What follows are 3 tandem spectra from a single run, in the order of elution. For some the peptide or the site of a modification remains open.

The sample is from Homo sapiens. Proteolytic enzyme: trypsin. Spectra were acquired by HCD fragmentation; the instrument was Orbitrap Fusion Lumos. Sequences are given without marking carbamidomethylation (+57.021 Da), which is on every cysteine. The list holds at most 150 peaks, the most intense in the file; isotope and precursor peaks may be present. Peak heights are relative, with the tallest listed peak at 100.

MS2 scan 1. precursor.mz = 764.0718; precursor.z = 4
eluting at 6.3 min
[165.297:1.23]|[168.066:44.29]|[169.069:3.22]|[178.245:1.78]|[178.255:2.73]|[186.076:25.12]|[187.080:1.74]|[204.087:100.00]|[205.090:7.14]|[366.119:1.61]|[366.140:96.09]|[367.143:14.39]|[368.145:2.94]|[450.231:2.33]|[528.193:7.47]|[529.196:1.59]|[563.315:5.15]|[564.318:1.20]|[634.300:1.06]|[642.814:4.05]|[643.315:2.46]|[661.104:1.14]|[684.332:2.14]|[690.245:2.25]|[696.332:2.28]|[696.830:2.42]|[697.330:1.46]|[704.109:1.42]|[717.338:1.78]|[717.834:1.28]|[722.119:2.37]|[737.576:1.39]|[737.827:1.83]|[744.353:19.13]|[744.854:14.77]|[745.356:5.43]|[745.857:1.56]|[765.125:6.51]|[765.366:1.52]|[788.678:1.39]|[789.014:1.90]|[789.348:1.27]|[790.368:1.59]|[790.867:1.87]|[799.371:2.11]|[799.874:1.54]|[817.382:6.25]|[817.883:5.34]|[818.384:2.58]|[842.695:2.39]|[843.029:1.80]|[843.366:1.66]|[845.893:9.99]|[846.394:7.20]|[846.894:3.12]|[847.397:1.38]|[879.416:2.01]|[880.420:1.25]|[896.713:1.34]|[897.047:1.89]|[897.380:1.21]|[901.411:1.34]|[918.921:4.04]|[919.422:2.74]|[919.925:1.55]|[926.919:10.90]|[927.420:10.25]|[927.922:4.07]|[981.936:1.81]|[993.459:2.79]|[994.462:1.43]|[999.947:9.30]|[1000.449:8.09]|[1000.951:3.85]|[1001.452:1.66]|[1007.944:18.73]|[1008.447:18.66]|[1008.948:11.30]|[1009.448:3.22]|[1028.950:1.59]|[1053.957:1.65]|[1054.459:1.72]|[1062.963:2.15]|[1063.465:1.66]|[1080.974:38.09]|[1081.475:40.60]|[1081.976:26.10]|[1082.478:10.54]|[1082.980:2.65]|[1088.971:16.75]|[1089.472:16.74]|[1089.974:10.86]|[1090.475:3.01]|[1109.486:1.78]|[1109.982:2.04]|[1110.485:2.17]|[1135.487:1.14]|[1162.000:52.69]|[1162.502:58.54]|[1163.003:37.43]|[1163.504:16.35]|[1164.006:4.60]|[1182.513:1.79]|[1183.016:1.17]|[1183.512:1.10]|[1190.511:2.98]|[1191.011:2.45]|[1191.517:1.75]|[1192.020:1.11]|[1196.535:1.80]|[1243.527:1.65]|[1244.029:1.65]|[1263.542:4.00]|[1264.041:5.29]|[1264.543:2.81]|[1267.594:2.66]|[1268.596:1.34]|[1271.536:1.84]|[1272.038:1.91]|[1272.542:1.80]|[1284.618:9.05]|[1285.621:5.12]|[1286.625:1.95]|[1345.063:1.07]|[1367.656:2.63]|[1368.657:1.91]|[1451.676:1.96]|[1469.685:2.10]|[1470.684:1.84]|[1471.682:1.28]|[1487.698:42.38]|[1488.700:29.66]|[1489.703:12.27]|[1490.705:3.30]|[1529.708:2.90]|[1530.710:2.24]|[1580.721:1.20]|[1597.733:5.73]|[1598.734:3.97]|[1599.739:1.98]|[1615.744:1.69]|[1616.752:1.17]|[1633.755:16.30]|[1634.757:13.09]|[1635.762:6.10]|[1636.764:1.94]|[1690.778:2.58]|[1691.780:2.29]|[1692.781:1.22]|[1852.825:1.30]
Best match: YKN(HexNAc4Hex5Fuc1)NSDISSTR
ID confidence: high, 90%
Alternative assignments: nothing close
Annotation: y4 450.23, y5 563.32, y8 879.42, y9 993.46, b7-H2O 817.38, HexNAc-2H2O 168.07, HexNAc-H2O 186.08, HexNAc 204.09, HexHexNAc 366.14, Hex2HexNAc 528.19, Y0++ 642.81, Y1++ 744.35, Y2++ 845.89, Y2+Fuc++ 918.92, Y3++ 926.92, Y4++ 1007.94, Y5++ 1088.97, Y0 1284.62, Y1 1487.70, Y1+Fuc 1633.76, Y2 1690.78, Y3 1852.83, HexNAc-2H2O isotope 169.07, HexNAc-H2O isotope 187.08, HexNAc isotope 205.09, HexHexNAc isotope 367.14, HexHexNAc 2nd isotope 368.15, Hex2HexNAc isotope 529.20, y5 isotope 564.32, Y0++ isotope 643.32, Y1++ isotope 744.85, Y1++ 2nd isotope 745.36, Y1++ 3rd isotope 745.86, b7-H2O isotope 818.38, Y2++ isotope 846.39, Y2++ 2nd isotope 846.89, Y2++ 3rd isotope 847.40, y8 isotope 880.42, Y2+Fuc++ isotope 919.42, Y2+Fuc++ 2nd isotope 919.93, Y3++ isotope 927.42, Y3++ 2nd isotope 927.92, y9 isotope 994.46, Y4++ isotope 1008.45, Y4++ 2nd isotope 1008.95, Y4++ 3rd isotope 1009.45, Y5++ isotope 1089.47, Y5++ 2nd isotope 1089.97, Y5++ 3rd isotope 1090.48, Y0 isotope 1285.62, Y0 2nd isotope 1286.63, Y1 isotope 1488.70, Y1 2nd isotope 1489.70, Y1 3rd isotope 1490.71, Y1+Fuc isotope 1634.76, Y1+Fuc 2nd isotope 1635.76, Y1+Fuc 3rd isotope 1636.76, Y2 isotope 1691.78, Y2 2nd isotope 1692.78

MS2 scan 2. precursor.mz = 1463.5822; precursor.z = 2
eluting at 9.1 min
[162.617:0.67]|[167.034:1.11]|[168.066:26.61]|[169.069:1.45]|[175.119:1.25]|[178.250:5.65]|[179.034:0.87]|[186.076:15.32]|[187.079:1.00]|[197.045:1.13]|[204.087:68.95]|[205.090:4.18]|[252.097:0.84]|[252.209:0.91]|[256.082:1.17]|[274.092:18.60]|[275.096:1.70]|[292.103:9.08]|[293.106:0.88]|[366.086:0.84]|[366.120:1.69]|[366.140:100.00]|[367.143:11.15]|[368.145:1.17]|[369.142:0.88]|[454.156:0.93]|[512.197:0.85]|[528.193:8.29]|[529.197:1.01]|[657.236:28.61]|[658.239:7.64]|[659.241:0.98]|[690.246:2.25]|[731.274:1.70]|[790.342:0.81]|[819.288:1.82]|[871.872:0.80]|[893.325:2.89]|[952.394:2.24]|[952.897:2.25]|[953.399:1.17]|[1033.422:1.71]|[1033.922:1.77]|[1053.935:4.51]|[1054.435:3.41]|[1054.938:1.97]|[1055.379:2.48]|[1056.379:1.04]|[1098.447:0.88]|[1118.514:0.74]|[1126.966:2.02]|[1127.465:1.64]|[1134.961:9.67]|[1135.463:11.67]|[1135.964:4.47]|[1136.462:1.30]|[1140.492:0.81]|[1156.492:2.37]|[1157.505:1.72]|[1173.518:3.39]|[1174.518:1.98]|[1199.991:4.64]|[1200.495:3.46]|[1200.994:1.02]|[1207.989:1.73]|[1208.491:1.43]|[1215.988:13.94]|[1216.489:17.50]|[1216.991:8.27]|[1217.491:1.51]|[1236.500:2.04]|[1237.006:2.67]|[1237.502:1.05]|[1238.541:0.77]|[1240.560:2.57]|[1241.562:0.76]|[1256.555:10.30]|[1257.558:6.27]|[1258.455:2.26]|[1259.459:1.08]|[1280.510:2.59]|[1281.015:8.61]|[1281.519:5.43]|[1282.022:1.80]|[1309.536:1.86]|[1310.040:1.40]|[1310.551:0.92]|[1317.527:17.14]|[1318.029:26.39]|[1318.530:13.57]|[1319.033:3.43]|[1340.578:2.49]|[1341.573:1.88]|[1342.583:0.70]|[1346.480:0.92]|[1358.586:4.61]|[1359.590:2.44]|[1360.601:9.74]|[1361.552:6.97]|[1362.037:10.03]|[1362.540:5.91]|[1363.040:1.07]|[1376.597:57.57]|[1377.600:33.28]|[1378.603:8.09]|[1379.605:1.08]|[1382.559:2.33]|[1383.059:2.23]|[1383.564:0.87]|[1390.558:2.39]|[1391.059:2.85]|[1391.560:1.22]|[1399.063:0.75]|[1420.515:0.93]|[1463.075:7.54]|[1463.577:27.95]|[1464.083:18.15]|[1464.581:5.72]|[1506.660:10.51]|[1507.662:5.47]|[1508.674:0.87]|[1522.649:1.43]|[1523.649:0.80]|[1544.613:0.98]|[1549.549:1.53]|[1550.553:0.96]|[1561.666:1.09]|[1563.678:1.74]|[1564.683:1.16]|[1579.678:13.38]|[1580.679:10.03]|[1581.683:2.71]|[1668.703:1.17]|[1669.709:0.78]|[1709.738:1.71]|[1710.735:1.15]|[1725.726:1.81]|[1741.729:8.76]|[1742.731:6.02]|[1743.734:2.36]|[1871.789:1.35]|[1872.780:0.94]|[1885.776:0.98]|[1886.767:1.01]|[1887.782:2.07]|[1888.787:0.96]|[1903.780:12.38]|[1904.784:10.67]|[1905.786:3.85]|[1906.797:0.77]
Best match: unknown

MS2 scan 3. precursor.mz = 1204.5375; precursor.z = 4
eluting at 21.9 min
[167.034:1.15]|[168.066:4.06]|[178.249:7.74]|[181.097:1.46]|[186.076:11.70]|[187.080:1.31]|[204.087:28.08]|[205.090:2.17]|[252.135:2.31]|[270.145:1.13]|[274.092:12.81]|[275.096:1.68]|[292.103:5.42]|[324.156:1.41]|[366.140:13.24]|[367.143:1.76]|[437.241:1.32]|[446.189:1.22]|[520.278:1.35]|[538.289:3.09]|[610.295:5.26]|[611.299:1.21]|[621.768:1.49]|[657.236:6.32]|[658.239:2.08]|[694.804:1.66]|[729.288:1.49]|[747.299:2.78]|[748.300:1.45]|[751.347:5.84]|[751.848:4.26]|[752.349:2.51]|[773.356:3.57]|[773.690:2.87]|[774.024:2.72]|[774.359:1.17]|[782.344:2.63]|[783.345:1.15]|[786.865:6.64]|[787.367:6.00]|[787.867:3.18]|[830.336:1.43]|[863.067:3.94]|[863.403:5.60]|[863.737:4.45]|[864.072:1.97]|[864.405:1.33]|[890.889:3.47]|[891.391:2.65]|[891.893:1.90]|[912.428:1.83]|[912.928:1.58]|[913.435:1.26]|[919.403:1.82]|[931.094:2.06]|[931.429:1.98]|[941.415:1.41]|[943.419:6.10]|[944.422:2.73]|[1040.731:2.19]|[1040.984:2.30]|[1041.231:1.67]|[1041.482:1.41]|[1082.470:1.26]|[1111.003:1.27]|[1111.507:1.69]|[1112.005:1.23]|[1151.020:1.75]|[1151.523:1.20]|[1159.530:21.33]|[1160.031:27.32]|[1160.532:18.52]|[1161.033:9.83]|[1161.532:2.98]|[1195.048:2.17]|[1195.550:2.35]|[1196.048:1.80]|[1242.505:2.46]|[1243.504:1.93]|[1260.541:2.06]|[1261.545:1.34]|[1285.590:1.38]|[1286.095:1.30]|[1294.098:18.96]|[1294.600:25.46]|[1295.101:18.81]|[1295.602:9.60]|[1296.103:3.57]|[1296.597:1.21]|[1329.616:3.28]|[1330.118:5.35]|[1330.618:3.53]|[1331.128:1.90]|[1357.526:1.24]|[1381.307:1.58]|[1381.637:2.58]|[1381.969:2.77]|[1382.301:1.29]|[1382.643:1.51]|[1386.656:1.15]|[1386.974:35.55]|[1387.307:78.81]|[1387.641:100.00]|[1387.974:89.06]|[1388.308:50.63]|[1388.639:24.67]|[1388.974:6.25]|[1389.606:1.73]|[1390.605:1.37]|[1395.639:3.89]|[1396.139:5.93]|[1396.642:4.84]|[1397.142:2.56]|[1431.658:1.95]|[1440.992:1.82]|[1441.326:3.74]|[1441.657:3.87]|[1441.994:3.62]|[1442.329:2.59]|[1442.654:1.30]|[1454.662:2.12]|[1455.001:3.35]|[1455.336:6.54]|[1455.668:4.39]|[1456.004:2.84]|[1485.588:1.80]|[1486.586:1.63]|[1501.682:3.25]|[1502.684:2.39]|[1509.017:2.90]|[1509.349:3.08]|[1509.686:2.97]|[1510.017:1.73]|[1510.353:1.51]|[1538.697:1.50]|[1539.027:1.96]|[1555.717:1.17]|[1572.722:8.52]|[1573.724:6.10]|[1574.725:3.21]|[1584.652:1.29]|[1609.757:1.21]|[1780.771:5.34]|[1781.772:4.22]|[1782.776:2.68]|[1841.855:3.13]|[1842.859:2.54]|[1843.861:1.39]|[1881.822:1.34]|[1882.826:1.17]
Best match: IPSCDSSPVSTEQLAPTAPPELTPVVQDCYHGDGQSYR, carrying O-linked sugar of composition HexNAc1Hex1NeuAc1 (+656.228 Da) at an undetermined site
ID confidence: high, 90%
Alternative assignments: nothing close
Annotation: y5 610.30, y7 782.34, y8 919.40, y9 1082.47, y10 1242.51, y11 1357.53, y12 1485.59, y13 1584.65, y15 1780.77, y15++ 890.89, y16 1881.82, y16++ 941.42, y19++ 1111.00, y20++ 1159.53, y20+++ 773.36, y21++ 1195.05, y23++ 1294.10, y23+++ 863.07, y24++ 1329.62, b7 747.30, b9 943.42, b12 1260.54, b14 1501.68, b15 1572.72, b18 1841.86, y20-NH3++ 1151.02, b7-H2O 729.29, HexNAc-2H2O 168.07, HexNAc-H2O 186.08, HexNAc 204.09, NeuAc-H2O 274.09, NeuAc 292.10, HexHexNAc 366.14, HexHexNAcNeuAc 657.24, Y0+++ 1386.97, Y1+++ 1454.66, internal APT-H2O 252.14, internal APT 270.15, internal PPE 324.16, internal PPEL 437.24, internal STEQ 446.19, internal PPELT 538.29, HexNAc-H2O isotope 187.08, HexNAc isotope 205.09, NeuAc-H2O isotope 275.10, HexHexNAc isotope 367.14, y5 isotope 611.30, HexHexNAcNeuAc isotope 658.24, b7 isotope 748.30, y20+++ isotope 773.69, y20+++ 2nd isotope 774.02, y20+++ 3rd isotope 774.36, y7 isotope 783.35, y23+++ isotope 863.40, y23+++ 2nd isotope 863.74, y23+++ 3rd isotope 864.07, y15++ isotope 891.39, y15++ 2nd isotope 891.89, b9 isotope 944.42, y19++ isotope 1111.51, y19++ 2nd isotope 1112.01, y20-NH3++ isotope 1151.52, y20++ isotope 1160.03, y20++ 2nd isotope 1160.53, y20++ 3rd isotope 1161.03, y21++ isotope 1195.55, y21++ 2nd isotope 1196.05, y10 isotope 1243.50, b12 isotope 1261.55, y23++ isotope 1294.60, y23++ 2nd isotope 1295.10, y23++ 3rd isotope 1295.60, y24++ isotope 1330.12, y24++ 2nd isotope 1330.62, y24++ 3rd isotope 1331.13, Y0+++ isotope 1387.31, Y0+++ 2nd isotope 1387.64, Y0+++ 3rd isotope 1387.97, Y1+++ isotope 1455.00, Y1+++ 2nd isotope 1455.34, Y1+++ 3rd isotope 1455.67, y12 isotope 1486.59, b14 isotope 1502.68, b15 isotope 1573.72, b15 2nd isotope 1574.73, y15 isotope 1781.77, y15 2nd isotope 1782.78, b18 isotope 1842.86, b18 2nd isotope 1843.86, y16 isotope 1882.83